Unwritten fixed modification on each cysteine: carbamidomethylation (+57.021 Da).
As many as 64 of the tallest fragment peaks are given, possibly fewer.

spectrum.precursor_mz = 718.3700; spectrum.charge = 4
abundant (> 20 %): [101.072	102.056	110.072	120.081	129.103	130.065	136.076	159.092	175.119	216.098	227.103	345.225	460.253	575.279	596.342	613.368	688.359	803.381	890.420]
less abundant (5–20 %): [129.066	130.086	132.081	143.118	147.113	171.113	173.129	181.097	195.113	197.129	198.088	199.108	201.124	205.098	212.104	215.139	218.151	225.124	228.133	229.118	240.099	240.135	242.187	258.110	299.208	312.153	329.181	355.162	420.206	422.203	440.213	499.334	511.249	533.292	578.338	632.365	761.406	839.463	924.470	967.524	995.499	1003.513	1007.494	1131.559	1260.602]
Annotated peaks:
y_1 175.12
y_3 345.23
y_4 460.25
y_5 575.28
y_6 688.36
y_7 803.38
y_8 890.42
y_9 1003.51
y_10 1131.56
y_11 1260.60
b_3 299.21
b_6 613.37
b_8 839.46
b_9 967.52
y_17-H2O^2 1007.49
b_6-NH3 596.34
internal-QIS 329.18
internal-PEQ 355.16
Q immonium 101.07
E immonium 102.06
W immonium 159.09
Best hit: KGISLNPEQWSQ(+0.98)LKEQISDIDDAVR, probability 60% or KGISLNPEQWSQLKEQISDIDDAVR via the M+1 peak, probability 30%
Protein: Activated RNA polymerase II transcriptional coactivator p15 (SUB1, P53999); Taxon: Homo sapiens

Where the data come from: Taxonomy: Homo sapiens. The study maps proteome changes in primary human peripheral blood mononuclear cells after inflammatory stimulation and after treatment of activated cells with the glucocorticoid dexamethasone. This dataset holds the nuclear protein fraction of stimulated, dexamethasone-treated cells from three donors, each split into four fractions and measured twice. Sample conditions: material: peripheral blood mononuclear cells; treatment: inflammatory stimulation plus dexamethasone; extract: nuclear proteins; method: Q Exactive LC-MS/MS. The sample was digested using trypsin. Precursors were fragmented using HCD.